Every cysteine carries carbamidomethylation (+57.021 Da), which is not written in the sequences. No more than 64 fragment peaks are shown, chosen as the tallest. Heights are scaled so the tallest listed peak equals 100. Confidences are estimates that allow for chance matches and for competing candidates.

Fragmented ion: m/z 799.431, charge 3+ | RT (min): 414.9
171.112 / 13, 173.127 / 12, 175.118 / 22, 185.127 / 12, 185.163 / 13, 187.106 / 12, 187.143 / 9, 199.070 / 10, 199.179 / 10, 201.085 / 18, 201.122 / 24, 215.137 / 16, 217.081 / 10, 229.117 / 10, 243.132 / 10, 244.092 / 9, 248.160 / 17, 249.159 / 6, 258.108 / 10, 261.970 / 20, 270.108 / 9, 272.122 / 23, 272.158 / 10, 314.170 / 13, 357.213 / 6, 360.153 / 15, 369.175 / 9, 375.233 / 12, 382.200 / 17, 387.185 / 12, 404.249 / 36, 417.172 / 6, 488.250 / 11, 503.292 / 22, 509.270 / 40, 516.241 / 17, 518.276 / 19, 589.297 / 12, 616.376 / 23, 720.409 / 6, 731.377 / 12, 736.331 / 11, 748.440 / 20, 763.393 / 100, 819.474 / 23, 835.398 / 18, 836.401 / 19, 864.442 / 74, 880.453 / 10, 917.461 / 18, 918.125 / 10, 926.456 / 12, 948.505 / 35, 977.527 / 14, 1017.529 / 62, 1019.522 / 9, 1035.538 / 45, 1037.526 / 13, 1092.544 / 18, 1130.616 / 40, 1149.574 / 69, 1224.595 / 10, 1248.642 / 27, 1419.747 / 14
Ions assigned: b2 (171.112), SI-CO internal (173.127), AI internal (185.127), IT-CO internal (187.143), ES-H2O internal (199.070), AE internal (201.085), SI internal (201.122), IT internal (215.137), ES internal (217.081), DL internal (229.117), y2 (248.160), VGD internal (272.122), LAE internal (314.170), SIVG internal (357.213), PFD internal (360.153), y7++ (382.200), GDIT internal (387.185), y4 (404.249), PFDG internal (417.172), b10-H2O++ (509.270), PFDGV internal (516.241), b10++ (518.276), b7 (748.440), y7 (763.393), b8 (819.474), y8 (864.442), b9 (948.505), y9 (977.527), b10-H2O (1017.529), b10 (1035.538), y10 (1092.544), b11-H2O (1130.616), y11 (1149.574), y12 (1248.642), b14 (1419.747)
Proposed peptide: VAIVHDLAESIVGDITPFDGVTK
P(correct): 0.99
Other contenders: n/a
Molecular formula: C108H174N26O35
Theoretical neutral mass: 2395.2635 Da
Bonds covered: 13 of 22
Protein: 5'-deoxynucleotidase HDDC2 (TRIADDRAFT_61133, B3SA48)
Residues: 65-87
Observed mass: 2395.271 Da

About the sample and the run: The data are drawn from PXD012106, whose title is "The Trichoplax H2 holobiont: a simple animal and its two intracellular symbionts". The sample was obtained from Trichoplax sp. H2. The sample: material: whole animals. The peptides result from digestion with trypsin. Note that the data were acquired on Q Exactive with HCD fragmentation.